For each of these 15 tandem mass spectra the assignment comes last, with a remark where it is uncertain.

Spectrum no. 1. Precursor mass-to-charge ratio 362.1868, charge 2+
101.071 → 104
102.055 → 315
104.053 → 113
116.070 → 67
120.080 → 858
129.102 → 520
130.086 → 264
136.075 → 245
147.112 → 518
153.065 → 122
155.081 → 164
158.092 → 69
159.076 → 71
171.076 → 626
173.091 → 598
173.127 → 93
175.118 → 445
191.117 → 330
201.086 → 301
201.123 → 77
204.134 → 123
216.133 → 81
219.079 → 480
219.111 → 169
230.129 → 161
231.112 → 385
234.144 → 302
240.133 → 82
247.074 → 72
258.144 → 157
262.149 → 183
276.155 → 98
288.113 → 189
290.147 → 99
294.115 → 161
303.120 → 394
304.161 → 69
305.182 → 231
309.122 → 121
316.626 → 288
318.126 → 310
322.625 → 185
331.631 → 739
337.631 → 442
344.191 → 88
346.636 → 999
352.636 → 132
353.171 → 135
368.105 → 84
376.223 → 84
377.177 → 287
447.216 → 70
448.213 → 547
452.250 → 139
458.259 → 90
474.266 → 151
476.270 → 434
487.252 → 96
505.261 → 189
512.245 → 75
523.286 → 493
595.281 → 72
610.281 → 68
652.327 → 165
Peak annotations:
147.112  y1 +K
234.144  y2 +S
305.182  y3 +A
452.250  y4 +F
523.286  y5 +A
262.149  y5 2+
652.327  y6 +E
201.086  b2 +AE
129.102  y1-H2O
130.086  y1-NH3
216.133  y2-H2O
173.091  a2
290.147  int. AFA
102.055  E immonium
120.080  F immonium
Candidate: AEAFASK
Chance of being right: 0.99
Observed mass: 722.359 Da

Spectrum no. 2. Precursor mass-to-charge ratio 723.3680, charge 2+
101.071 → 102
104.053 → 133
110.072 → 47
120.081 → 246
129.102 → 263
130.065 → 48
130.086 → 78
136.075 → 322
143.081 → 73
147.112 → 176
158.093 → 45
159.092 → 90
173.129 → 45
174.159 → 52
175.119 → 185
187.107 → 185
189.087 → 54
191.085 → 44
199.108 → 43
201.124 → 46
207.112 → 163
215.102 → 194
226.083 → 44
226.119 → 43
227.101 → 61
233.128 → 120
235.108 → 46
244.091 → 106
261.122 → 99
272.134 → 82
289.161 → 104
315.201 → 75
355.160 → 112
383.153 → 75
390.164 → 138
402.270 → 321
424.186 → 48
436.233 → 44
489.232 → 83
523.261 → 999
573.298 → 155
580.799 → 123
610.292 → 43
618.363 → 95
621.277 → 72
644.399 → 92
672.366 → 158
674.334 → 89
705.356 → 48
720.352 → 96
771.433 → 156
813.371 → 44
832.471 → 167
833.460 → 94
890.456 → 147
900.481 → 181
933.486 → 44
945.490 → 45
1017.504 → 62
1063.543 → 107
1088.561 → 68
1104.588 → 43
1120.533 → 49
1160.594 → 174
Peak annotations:
147.112  y1 +K
315.201  y3 +PA
573.298  y6 +GSN
672.366  y7 +V
771.433  y8 +V
900.481  y9 +E
1063.543  y10 +Y
1160.594  y11 +P
580.799  y11 2+
215.102  b2 +DV
129.102  y1-H2O
130.086  y1-NH3
201.124  y2-NH3
187.107  a2
233.128  int. PY-CO
261.122  int. PY
390.164  int. PYE
489.232  int. PYEV
136.075  Y immonium
Candidate: DVAPYEVVGSNPAK
Chance of being right: 0.99
Observed mass: 1444.721 Da

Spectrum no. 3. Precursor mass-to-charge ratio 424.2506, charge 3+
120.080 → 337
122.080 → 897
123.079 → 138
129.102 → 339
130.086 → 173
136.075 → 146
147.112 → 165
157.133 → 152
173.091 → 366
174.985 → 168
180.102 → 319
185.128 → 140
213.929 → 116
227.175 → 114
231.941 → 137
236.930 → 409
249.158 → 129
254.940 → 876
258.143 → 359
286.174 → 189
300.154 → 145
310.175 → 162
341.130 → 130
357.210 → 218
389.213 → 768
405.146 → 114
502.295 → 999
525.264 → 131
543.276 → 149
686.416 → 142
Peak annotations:
147.112  y1 +K
389.213  y3 +NQ
502.295  y4 +I
686.416  y6 +AI
173.091  b2 +TA
286.174  b3 +L
357.210  b4 +A
129.102  y1-H2O
130.086  y1-NH3
258.143  y2-NH3
300.154  int. AID
Candidate: TALAIDAIINQK
Chance of being right: 0.99
Observed mass: 1269.730 Da

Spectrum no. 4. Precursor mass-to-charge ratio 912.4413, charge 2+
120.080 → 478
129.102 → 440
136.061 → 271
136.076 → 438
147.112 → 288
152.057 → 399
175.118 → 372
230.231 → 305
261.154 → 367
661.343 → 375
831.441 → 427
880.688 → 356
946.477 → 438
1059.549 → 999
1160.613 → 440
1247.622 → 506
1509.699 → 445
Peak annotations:
147.112  y1 +K
261.154  y2 +N
661.343  y6
831.441  y8 +AV
946.477  y9 +D
1059.549  y10 +L
1160.613  y11 +T
1247.622  y12 +S
1509.699  y14 +DM[Oxidation]
129.102  y1-H2O
Candidate: GASVDM[Oxidation]STLDAVTDALNK
Chance of being right: 0.90
Observed mass: 1822.868 Da

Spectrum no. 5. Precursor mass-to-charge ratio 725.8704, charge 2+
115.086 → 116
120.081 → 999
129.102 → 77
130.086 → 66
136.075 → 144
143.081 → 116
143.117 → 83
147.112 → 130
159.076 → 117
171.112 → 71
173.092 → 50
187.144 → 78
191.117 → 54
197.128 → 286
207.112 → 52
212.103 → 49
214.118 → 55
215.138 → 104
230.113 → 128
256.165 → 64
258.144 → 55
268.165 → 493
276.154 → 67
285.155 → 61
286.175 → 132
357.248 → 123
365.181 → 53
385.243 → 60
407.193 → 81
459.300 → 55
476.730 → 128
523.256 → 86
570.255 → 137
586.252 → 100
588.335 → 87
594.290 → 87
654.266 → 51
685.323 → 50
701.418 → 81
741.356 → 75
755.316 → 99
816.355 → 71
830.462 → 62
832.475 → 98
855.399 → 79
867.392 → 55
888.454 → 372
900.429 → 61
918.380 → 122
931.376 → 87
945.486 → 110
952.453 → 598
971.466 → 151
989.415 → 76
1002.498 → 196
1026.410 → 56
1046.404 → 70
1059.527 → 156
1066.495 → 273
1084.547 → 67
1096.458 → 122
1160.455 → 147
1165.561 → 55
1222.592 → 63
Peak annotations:
147.112  y1 +K
523.256  y5
594.290  y6 +A
741.356  y7 +F
855.399  y8 +N
952.453  y9 +P
476.730  y9 2+
1066.495  y10 +N
1165.561  y11 +V
215.138  b2 +LT
286.175  b3 +A
385.243  b4 +V
129.102  y1-H2O
130.086  y1-NH3
888.454  y9-CH4SO
1002.498  y10-CH4SO
197.128  b2-H2O
268.165  b3-H2O
187.144  a2
357.248  a4
143.117  int. AV-CO
159.076  int. AS
171.112  int. AV
173.092  int. TA
212.103  int. NP
214.118  int. VN
230.113  int. ASA
285.155  int. AVN
120.081  F immonium
Candidate: LTAVNPNFAM[Oxidation]ASAK
Chance of being right: 0.99
Observed mass: 1449.726 Da

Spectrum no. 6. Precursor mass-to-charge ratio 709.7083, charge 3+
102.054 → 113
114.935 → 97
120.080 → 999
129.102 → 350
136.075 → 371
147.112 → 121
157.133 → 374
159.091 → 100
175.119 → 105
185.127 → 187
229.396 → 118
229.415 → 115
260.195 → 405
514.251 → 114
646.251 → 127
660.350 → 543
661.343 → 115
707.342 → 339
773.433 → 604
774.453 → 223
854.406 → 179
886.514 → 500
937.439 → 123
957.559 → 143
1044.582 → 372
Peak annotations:
147.112  y1 +K
260.195  y2 +L
660.350  y6
773.433  y7 +I
886.514  y8 +L
957.559  y9 +A
1044.582  y10 +S
707.342  b7
854.406  b8 +F
129.102  y1-H2O
937.439  b9-H2O
157.133  int. AL-CO
185.127  int. AL
102.054  E immonium
120.080  F immonium
Candidate: VVHGGEQFTQSALIDDAVLK
Chance of being right: 0.90
Observed mass: 2126.103 Da

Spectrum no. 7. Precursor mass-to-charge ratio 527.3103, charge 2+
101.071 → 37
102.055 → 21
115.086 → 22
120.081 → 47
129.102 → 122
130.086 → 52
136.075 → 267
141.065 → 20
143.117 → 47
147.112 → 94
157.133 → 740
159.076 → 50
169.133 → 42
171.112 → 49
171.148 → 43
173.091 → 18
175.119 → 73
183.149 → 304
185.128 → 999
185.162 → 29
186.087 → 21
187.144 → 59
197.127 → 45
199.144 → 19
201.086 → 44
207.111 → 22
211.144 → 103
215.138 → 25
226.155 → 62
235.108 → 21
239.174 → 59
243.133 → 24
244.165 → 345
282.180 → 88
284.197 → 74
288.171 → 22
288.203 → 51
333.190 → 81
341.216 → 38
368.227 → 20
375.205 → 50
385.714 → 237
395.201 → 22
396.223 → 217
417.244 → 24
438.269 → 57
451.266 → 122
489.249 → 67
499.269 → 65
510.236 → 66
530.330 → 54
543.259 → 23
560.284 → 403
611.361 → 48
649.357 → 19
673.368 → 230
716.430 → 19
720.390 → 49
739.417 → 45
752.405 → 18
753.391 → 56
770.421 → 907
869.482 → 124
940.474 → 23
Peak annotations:
147.112  y1 +K
244.165  y2 +P
375.205  y3 +M
489.249  y4 +N
560.284  y5 +A
673.368  y6 +I
770.421  y7 +P
385.714  y7 2+
869.482  y8 +V
185.128  b2 +AI
284.197  b3 +V
129.102  y1-H2O
130.086  y1-NH3
226.155  y2-H2O
543.259  y5-NH3
753.391  y7-NH3
157.133  a2
169.133  int. VP-CO
183.149  int. PI-CO
186.087  int. AN
197.127  int. VP
211.144  int. PI
282.180  int. PIA
396.223  int. PIAN
Candidate: AIVPIANMPK
Chance of being right: 0.99
Observed mass: 1052.606 Da

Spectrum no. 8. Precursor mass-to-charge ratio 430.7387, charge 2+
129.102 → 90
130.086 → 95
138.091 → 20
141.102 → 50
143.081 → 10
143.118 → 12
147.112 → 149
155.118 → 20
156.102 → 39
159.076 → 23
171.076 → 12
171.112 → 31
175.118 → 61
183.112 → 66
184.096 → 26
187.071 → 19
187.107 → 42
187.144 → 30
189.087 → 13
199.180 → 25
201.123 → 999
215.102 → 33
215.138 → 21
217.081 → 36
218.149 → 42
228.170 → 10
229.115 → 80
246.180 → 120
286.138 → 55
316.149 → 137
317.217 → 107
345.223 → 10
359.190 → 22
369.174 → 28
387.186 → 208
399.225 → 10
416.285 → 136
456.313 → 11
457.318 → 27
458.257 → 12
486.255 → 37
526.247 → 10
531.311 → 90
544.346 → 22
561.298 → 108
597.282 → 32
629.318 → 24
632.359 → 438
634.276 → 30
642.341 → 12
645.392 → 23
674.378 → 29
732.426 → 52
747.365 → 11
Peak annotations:
147.112  y1 +K
246.180  y2 +V
317.217  y3 +A
416.285  y4 +V
531.311  y5 +D
632.359  y6 +T
229.115  b2 +DL
129.102  y1-H2O
130.086  y1-NH3
228.170  y2-H2O
526.247  b5-H2O
597.282  b6-H2O
201.123  a2
143.118  int. VA-CO
171.112  int. VA
187.107  int. DV-CO
187.144  int. LT-CO
189.087  int. TD-CO
215.102  int. DV
215.138  int. LT
217.081  int. TD
286.138  int. DVA
316.149  int. TDV
387.186  int. TDVA
Candidate: DLTDVAVK
Chance of being right: 0.99
Observed mass: 859.463 Da

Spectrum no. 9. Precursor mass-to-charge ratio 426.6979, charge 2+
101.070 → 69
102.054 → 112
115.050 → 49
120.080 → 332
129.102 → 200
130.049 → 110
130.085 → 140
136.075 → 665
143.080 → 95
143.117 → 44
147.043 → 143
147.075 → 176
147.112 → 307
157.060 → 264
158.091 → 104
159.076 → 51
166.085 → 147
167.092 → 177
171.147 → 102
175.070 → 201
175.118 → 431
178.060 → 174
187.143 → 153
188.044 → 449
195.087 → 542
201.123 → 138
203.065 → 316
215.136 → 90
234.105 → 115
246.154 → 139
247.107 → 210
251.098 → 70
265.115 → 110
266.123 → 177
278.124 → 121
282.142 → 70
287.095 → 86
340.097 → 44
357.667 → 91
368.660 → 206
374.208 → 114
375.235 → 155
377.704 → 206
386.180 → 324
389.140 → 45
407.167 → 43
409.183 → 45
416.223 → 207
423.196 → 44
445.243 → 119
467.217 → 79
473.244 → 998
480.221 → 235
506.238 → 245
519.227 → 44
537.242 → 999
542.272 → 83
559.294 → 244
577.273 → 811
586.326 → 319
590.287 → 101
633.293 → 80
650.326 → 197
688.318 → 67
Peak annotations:
175.118  y1 +R
423.196  y3 +TM[Oxidation]
480.221  y4 +G
537.242  y5 +G
650.326  y6 +L
203.065  b2 +SD
158.091  y1-NH3
416.223  y4-CH4SO
473.244  y5-CH4SO
519.227  y5-H2O
586.326  y6-CH4SO
633.293  y6-NH3
175.070  a2
Candidate: SDLGGTM[Oxidation]R
Chance of being right: 0.99
Observed mass: 851.381 Da

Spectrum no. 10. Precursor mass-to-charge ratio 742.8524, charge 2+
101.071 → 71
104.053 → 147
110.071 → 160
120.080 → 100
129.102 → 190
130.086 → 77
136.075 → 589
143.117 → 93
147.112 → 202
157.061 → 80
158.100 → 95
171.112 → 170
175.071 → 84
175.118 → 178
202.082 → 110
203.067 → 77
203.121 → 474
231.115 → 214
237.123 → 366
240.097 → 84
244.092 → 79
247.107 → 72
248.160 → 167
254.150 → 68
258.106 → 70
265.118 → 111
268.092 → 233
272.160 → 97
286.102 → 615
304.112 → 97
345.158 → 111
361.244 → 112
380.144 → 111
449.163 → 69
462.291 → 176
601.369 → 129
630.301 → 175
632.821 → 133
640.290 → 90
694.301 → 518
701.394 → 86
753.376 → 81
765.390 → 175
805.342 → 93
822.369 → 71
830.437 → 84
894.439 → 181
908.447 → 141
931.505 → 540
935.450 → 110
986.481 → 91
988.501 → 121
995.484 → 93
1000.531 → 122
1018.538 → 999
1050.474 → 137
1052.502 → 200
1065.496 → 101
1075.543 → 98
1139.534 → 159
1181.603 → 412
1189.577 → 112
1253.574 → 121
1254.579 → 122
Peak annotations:
147.112  y1 +K
694.301  y6
822.369  y7 +Q
935.450  y8 +L
1050.474  y9 +D
171.112  b2 +VA
272.160  b3 +T
129.102  y1-H2O
130.086  y1-NH3
805.342  y7-NH3
986.481  y9-CH4SO
254.150  b3-H2O
143.117  a2
380.144  int. TYD
101.071  Q immonium
104.053  M immonium
136.075  Y immonium
Candidate: VATYDLQPEM[Oxidation]SSK
Chance of being right: 0.99
Observed mass: 1483.690 Da

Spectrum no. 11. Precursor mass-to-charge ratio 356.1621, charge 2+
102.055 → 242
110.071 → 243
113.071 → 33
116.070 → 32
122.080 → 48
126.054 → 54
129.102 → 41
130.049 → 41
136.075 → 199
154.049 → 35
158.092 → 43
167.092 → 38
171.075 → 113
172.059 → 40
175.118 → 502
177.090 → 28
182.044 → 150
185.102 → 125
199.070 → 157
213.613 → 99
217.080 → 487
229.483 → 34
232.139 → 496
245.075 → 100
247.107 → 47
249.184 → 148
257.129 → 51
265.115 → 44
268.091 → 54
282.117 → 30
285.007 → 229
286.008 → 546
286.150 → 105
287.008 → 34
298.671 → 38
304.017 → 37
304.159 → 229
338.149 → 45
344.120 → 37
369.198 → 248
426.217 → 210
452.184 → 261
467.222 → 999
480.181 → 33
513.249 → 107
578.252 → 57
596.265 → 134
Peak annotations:
175.118  y1 +R
232.139  y2 +G
369.198  y3 +H
426.217  y4 +G
213.613  y4 2+
513.249  y5 +S
257.129  y5 2+
199.070  b2 +[Gln->pyro-Glu]-QS
480.181  b5 +SGH
158.092  y1-NH3
182.044  b2-NH3
268.091  b3-H2O
171.075  a2
452.184  a5
282.117  int. SGH
110.071  H immonium
Candidate: [Gln->pyro-Glu]-QSSGHGR
Chance of being right: 0.99
Observed mass: 710.310 Da

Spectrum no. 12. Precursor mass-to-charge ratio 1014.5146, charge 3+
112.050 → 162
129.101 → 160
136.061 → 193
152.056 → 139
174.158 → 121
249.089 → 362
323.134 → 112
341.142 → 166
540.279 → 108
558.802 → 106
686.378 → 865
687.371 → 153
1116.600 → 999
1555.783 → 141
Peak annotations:
686.378  y6
1116.600  y10
558.802  y10 2+
249.089  b2 +M[Oxidation]T
129.101  y1-H2O
323.134  int. PNE-H2O
341.142  int. PNE
Candidate: M[Oxidation]TGQASPLVVSVNDAPNEVPYAVPEANKK
Chance of being right: 0.60
Observed mass: 3040.522 Da

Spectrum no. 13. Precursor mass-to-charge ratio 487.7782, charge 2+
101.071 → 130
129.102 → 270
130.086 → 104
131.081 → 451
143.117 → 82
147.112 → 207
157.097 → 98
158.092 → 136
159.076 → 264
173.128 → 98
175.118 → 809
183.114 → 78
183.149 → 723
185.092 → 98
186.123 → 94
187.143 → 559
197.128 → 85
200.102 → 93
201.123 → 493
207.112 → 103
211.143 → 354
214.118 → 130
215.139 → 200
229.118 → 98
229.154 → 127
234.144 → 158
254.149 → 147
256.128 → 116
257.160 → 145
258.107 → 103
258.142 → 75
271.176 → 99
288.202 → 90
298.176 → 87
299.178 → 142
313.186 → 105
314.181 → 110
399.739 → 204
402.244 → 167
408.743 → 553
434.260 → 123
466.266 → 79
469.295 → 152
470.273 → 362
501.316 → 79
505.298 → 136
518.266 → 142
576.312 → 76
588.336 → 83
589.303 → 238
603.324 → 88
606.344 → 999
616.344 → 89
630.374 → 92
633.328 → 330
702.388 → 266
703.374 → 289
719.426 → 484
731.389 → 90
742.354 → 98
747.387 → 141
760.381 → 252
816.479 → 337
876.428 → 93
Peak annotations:
147.112  y1 +K
234.144  y2 +S
434.260  y4 +TV
505.298  y5 +A
606.344  y6 +T
719.426  y7 +L
816.479  y8 +P
408.743  y8 2+
159.076  b2 +SA
256.128  b3 +P
129.102  y1-H2O
130.086  y1-NH3
588.336  y6-H2O
399.739  y8-H2O 2+
131.081  a2
Candidate: SAPLTATVSK
Chance of being right: 0.99
Observed mass: 973.542 Da

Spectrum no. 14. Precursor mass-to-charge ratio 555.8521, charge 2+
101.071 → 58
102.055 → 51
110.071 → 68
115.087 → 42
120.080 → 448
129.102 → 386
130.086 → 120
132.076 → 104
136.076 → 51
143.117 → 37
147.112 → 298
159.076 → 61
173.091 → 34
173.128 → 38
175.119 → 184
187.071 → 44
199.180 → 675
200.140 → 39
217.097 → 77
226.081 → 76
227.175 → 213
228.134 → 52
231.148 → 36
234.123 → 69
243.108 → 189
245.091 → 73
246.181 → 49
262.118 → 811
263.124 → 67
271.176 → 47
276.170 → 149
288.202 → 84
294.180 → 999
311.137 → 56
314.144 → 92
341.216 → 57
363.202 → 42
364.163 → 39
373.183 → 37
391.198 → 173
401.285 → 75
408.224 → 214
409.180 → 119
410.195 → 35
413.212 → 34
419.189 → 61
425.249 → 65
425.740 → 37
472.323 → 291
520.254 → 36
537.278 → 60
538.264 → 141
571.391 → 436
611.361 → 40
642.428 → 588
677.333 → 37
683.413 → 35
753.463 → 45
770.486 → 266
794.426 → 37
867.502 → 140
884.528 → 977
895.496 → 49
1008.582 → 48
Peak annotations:
175.119  y1 +R
288.202  y2 +I
401.285  y3 +I
472.323  y4 +A
571.391  y5 +V
642.428  y6 +A
770.486  y7 +Q
884.528  y8 +N
227.175  b2 +LI
341.216  b3 +N
271.176  y2-NH3
753.463  y7-NH3
867.502  y8-NH3
199.180  a2
200.140  int. IN-CO
228.134  int. IN
243.108  int. NQ
314.144  int. NQA
413.212  int. NQAV
101.071  Q immonium
Candidate: LINQAVAIIR
Chance of being right: 0.99
Observed mass: 1109.690 Da

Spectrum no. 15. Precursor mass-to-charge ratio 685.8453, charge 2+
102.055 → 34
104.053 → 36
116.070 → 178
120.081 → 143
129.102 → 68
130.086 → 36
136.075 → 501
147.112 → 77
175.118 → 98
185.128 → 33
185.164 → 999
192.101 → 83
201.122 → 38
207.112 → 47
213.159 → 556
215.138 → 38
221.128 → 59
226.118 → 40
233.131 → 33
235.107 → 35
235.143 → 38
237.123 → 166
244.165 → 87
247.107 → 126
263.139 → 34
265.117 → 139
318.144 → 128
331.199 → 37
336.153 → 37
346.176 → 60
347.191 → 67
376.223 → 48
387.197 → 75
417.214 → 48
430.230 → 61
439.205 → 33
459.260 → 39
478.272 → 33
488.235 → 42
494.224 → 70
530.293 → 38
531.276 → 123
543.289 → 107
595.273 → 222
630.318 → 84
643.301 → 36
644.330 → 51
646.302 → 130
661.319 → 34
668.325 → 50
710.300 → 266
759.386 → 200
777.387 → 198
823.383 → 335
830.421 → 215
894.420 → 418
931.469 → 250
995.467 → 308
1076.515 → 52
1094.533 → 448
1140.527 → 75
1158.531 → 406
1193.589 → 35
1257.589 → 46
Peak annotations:
147.112  y1 +K
347.191  y3 +AE
494.224  y4 +M[Oxidation]
595.273  y5 +T
710.300  y6 +D
823.383  y7 +L
894.420  y8 +A
995.467  y9 +T
1158.531  y10 +Y
1257.589  y11 +V
213.159  b2 +IV
376.223  b3 +Y
129.102  y1-H2O
130.086  y1-NH3
430.230  y4-CH4SO
531.276  y5-CH4SO
646.302  y6-CH4SO
759.386  y7-CH4SO
830.421  y8-CH4SO
439.205  y8-NH3 2+
931.469  y9-CH4SO
1094.533  y10-CH4SO
1140.527  y10-H2O
459.260  b4-H2O
530.293  b5-H2O
185.164  a2
185.128  int. AL
235.143  int. VY-CO
237.123  int. YT-CO
247.107  int. YT-H2O
263.139  int. VY
265.117  int. YT
318.144  int. YTA-H2O
336.153  int. YTA
102.055  E immonium
104.053  M immonium
136.075  Y immonium
Candidate: IVYTALDTM[Oxidation]AEK
Chance of being right: 0.99
Observed mass: 1369.676 Da

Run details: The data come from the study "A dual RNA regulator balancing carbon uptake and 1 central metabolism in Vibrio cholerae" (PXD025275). Taxonomy: Vibrio cholerae O1 biovar El Tor str. N16961. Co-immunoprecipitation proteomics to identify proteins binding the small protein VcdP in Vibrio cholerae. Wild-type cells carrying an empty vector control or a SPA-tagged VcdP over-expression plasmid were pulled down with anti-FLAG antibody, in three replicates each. Sample conditions: material: cell lysate immunoprecipitate; genotype: wild type with SPA-tagged vcdP over-expression plasmid; treatment: anti-FLAG pull-down; medium: LB; time: mid-log phase. The protein sample was treated with trypsin for digestion. Instrument: Q Exactive Plus; fragmentation: HCD.